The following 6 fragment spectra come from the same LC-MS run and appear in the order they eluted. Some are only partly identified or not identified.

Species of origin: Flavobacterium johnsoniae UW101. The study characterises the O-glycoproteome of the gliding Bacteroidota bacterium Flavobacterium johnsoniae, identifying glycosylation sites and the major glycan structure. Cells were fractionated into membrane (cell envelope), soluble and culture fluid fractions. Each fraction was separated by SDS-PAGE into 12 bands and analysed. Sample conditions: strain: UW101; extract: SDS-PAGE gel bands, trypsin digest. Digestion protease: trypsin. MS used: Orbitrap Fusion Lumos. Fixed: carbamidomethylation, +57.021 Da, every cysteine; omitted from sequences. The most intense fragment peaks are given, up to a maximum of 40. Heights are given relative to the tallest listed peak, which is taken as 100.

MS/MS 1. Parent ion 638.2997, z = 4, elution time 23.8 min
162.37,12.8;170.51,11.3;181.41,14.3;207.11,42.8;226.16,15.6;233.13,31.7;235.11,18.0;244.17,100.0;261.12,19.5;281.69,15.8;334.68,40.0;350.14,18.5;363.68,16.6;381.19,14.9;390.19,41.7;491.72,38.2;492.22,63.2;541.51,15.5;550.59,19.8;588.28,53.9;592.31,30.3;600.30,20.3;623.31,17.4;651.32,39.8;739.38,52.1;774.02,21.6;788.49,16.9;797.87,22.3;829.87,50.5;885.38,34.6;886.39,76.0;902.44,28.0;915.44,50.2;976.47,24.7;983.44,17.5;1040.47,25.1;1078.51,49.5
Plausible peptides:
  GGVGKDHQIGTGHEM[Oxidation]QYFYGQPK [probable, 90%]
Theoretical neutral mass: 2549.1758 Da; Bond coverage: 7 of 22; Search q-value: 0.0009; Neutral mass: 2549.170 Da
Peaks accounted for:
m/z 226.16: y2-H2O
m/z 244.17: y2
m/z 381.19: b8-H2O 2+
m/z 390.19: b8 2+
m/z 592.31: y5
m/z 651.32: b7
m/z 739.38: y6
m/z 797.87: y14-CH4SO 2+
m/z 829.87: y14 2+
m/z 902.44: y7

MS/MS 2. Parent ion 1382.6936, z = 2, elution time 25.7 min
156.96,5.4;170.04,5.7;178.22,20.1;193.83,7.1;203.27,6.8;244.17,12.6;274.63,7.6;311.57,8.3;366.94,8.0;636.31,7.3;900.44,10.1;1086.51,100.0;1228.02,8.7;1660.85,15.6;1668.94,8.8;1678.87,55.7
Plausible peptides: unknown
Neutral mass: 2763.373 Da

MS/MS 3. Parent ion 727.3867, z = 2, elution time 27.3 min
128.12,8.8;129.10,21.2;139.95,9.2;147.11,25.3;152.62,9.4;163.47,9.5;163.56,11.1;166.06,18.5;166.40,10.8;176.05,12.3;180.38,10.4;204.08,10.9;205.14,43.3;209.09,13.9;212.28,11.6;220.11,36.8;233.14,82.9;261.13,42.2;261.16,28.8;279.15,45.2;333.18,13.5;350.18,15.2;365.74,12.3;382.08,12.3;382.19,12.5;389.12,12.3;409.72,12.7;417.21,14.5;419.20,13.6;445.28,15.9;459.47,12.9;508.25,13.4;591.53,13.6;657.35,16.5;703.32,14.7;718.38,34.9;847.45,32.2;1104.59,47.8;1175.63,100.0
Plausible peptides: unidentified
Neutral mass: 1452.759 Da

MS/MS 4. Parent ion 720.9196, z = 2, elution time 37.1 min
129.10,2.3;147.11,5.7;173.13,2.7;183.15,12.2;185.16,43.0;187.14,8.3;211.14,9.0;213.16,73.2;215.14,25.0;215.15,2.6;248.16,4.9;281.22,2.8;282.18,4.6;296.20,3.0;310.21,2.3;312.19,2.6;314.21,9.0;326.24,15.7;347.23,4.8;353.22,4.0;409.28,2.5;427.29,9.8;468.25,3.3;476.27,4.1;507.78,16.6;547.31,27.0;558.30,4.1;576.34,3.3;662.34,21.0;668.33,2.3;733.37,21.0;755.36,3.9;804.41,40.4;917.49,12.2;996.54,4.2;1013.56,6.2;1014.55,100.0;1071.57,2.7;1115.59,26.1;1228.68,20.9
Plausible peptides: unassigned
Neutral mass: 1439.825 Da

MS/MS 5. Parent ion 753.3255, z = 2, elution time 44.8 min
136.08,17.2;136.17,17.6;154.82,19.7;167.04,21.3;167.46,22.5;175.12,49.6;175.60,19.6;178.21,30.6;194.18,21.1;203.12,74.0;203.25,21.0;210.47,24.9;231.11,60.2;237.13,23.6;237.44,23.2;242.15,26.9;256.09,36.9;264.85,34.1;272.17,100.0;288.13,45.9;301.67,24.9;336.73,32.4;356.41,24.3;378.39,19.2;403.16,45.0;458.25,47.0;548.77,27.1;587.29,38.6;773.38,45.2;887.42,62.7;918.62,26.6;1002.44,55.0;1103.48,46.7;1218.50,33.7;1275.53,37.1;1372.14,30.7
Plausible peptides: not identified
Neutral mass: 1504.636 Da

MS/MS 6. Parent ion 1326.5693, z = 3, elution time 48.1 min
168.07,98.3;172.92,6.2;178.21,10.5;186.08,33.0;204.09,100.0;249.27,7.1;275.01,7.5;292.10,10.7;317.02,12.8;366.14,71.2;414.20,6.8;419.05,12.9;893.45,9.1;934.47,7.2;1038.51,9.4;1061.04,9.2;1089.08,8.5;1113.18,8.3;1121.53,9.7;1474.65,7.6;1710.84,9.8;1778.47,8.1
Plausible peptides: no reliable match
Neutral mass: 3976.686 Da